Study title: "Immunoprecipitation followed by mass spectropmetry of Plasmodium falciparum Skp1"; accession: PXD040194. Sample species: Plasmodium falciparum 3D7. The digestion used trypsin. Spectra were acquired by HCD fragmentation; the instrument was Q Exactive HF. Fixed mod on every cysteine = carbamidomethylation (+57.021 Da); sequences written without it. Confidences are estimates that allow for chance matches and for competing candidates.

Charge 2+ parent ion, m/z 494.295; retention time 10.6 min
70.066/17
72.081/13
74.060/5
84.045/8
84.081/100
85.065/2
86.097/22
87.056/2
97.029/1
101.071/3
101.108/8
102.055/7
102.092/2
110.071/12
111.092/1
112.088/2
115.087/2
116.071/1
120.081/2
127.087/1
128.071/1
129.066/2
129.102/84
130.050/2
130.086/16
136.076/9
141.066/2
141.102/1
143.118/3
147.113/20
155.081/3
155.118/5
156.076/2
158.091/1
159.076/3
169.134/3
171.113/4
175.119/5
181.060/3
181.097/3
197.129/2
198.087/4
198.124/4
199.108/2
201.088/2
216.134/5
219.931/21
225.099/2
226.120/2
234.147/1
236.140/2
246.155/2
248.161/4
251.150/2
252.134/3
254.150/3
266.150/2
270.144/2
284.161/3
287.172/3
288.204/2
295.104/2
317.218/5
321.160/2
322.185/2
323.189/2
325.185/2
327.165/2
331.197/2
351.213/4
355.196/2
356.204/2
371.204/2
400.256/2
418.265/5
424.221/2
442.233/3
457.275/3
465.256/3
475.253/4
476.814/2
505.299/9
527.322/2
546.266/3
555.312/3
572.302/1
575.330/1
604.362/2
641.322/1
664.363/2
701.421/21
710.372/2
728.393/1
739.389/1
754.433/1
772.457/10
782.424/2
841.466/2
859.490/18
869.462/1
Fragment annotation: 84.081 is Imm-K-NH3, 129.102 is y1-H2O, 86.097 is Imm-L/I, 701.421 is y7, 147.113 is y1, 859.490 is y9, 70.066 is Imm-P, 130.086 is y1-NH3, 72.081 is Imm-V, 772.457 is y8, 505.299 is y5, 101.108 is a1, 317.218 is y3, 74.060 is Imm-T, 216.134 is b2, 418.265 is y4, 198.124 is b2-H2O, 351.213 is y7 2+, 442.233 is int(PVSTG), 287.172 is b3, 555.312 is int(PVSTGI), 284.161 is int(PVS), 199.108 is b2-NH3, 266.150 is int(PVS-H2O), 604.362 is y6, 400.256 is y4-H2O, 270.144 is b3-NH3, 355.196 is int(SAPV), 728.393 is b8
ID: KSAPVSTGIK
Est. probability: 99%
Molecular formula: C43H78N12O14; Calculated monoisotopic mass: 986.5760 Da; Backbone bonds with an ion: 9 of 9; Measured neutral mass: 986.575 Da; Residues whose order the peaks leave open: none